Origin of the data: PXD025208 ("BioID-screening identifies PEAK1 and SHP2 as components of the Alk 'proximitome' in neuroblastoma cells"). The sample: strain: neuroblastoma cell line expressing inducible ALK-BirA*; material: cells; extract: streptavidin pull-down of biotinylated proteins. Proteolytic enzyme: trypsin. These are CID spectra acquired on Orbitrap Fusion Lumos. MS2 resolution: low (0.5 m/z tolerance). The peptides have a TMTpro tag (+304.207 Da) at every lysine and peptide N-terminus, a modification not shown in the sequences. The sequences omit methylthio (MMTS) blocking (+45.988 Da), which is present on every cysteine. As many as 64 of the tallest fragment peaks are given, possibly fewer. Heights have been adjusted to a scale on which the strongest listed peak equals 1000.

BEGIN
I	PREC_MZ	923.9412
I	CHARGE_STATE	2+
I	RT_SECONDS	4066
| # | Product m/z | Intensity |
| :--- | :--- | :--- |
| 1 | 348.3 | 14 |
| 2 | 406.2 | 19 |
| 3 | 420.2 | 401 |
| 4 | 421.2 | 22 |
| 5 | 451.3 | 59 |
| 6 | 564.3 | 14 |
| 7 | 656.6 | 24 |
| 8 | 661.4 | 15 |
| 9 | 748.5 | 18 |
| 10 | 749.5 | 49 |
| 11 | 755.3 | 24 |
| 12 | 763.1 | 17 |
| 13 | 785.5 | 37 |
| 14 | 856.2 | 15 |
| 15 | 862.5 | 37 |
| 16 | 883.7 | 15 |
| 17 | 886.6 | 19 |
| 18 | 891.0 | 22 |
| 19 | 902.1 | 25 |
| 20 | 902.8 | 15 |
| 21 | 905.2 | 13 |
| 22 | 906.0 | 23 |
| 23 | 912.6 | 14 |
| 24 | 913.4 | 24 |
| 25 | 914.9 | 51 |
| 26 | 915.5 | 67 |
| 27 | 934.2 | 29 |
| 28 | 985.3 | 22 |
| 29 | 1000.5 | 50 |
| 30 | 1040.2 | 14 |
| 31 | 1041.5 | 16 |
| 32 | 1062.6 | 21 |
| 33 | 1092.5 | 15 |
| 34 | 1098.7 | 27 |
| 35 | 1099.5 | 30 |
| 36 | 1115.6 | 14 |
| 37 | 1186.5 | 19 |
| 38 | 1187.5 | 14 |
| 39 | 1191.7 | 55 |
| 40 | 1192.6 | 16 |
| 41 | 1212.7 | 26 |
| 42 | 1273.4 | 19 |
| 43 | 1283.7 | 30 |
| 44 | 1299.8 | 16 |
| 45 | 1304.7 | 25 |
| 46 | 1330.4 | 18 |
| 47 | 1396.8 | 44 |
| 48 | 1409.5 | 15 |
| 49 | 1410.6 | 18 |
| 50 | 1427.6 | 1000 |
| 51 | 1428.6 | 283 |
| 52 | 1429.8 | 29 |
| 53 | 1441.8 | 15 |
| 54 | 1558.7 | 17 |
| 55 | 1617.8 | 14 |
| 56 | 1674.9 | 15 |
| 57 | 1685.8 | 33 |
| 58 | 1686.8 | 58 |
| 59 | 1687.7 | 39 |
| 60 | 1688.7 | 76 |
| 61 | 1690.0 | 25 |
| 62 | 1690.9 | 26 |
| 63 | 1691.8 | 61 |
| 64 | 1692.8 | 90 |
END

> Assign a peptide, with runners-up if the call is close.
DPGSSVSGTFGCLGGR
Certainty: confident

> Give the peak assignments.
1427.6 y15+ | 420.2 b1+ | 1428.6 y15+ isotope | 914.9 precursor-H2O++ | 1000.5 y10+ | 1099.5 y11+ | 755.3 y7+ | 913.4 y9+ | 421.2 b1+ isotope | 1558.7 b13+ | 1092.5 b9+

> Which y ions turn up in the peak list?
y7, y9, y10, y11 and y15.